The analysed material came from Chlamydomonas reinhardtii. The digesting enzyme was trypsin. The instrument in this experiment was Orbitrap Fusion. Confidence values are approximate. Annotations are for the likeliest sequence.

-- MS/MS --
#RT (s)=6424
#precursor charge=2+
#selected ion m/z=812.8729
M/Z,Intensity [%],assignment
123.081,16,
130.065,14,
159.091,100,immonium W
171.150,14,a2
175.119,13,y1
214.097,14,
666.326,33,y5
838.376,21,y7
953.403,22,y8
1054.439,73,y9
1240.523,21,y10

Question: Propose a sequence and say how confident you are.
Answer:
1. VVWWTDGDFESQR - 0.99